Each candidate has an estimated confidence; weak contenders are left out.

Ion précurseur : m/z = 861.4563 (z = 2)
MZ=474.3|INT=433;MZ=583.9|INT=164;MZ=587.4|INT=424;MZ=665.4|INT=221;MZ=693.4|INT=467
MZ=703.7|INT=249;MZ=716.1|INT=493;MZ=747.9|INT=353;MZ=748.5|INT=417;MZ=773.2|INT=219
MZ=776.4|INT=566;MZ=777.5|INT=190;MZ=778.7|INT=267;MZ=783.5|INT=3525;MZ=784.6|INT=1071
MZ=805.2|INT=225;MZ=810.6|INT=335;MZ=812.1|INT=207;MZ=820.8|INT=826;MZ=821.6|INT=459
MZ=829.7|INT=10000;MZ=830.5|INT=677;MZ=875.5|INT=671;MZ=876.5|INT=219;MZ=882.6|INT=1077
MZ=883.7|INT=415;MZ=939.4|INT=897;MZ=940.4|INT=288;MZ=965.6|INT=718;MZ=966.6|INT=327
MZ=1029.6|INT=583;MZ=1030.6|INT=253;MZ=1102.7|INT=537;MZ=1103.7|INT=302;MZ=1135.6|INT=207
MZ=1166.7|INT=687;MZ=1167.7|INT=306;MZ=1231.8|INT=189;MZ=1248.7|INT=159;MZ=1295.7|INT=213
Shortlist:
1. LNAQEHM[+15.9949]VPVLGLER (prob. 99%)
Chemical formula: C74H124N22O23S
Mass error: +2.9 ppm
Intensity explained: 39%
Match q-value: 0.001
From protein: M18 family aminopeptidase (MXAN_2382, Q1D9S1)
Order not shown by the fragments: L1-N2, A3-Q4, P9-V10, G12-R15
Labelled peaks:
MZ=474.3|INT=433 [y4];MZ=583.9|INT=164 [?];MZ=587.4|INT=424 [y5];MZ=665.4|INT=221 [a6];MZ=693.4|INT=467 [b6]
MZ=703.7|INT=249 [?];MZ=716.1|INT=493 [?];MZ=747.9|INT=353 [y13^2];MZ=748.5|INT=417 [?];MZ=773.2|INT=219 [?]
MZ=776.4|INT=566 [?];MZ=777.5|INT=190 [?];MZ=778.7|INT=267 [?];MZ=783.5|INT=3525 [y7];MZ=784.6|INT=1071 [y7 13C]
MZ=805.2|INT=225 [?];MZ=810.6|INT=335 [?];MZ=812.1|INT=207 [?];MZ=820.8|INT=826 [?];MZ=821.6|INT=459 [?]
MZ=829.7|INT=10000 [?];MZ=830.5|INT=677 [?];MZ=875.5|INT=671 [?];MZ=876.5|INT=219 [?];MZ=882.6|INT=1077 [y8]
MZ=883.7|INT=415 [y8 13C];MZ=939.4|INT=897 [b8];MZ=940.4|INT=288 [b8 13C];MZ=965.6|INT=718 [?];MZ=966.6|INT=327 [?]
MZ=1029.6|INT=583 [y9];MZ=1030.6|INT=253 [y9 13C];MZ=1102.7|INT=537 [?];MZ=1103.7|INT=302 [?];MZ=1135.6|INT=207 [b10]
MZ=1166.7|INT=687 [y10];MZ=1167.7|INT=306 [y10 13C];MZ=1231.8|INT=189 [?];MZ=1248.7|INT=159 [b11];MZ=1295.7|INT=213 [y11]

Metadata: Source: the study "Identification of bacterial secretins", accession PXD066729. Recorded for this sample: organism: Microcoleus autumnalis (Phormidium autumnale); material: cell envelope. Proteolysis was carried out with trypsin. Fragment spectra were generated by CID and measured on LTQ Orbitrap Elite. MS2 resolution: low (0.5 m/z tolerance).